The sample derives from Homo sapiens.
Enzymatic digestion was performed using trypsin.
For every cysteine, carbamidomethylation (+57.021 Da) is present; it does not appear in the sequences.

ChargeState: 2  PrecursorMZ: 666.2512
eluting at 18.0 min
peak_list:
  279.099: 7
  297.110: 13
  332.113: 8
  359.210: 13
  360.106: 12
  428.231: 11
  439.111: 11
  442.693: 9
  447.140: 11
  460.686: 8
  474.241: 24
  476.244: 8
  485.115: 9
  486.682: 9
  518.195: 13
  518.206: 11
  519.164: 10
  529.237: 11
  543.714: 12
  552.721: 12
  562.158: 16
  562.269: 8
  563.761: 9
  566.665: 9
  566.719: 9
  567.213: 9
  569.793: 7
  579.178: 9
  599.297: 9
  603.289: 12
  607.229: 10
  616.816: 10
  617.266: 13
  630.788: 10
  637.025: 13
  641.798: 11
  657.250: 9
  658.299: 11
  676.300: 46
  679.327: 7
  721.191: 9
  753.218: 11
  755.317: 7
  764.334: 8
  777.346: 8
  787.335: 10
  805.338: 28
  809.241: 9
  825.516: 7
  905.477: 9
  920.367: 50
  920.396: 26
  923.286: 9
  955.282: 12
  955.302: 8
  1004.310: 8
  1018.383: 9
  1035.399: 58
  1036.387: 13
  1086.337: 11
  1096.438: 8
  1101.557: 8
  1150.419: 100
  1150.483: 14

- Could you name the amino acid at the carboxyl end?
  Y, that is, tyrosine.

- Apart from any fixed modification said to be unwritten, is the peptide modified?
  No.

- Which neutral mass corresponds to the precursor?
  1330.488 Da [(m/z − 1.00728) × 2].

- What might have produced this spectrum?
  KVMDSDEDDDY
Confidence: almost certain, 99%
Also possible: nothing close

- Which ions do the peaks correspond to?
  y2-H2O = 279.10 | y2 = 297.11 | b3 = 359.21 | int DED = 360.11 | int DSDE = 447.14 | b8++ = 460.69 | b4 = 474.24 | b9++ = 518.21 | b10-H2O++ = 566.72 | p-H2O++ = 657.25 | b6-H2O = 658.30 | b6 = 676.30 | y6-H2O = 753.22 | a7 = 777.35 | b7-H2O = 787.34 | b7 = 805.34 | b8 = 920.37 | y8-H2O = 955.28 | b9-NH3 = 1018.38 | b9 = 1035.40 | y9-H2O = 1086.34 | b10 = 1150.42

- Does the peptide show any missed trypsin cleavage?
  1 missed: after K1.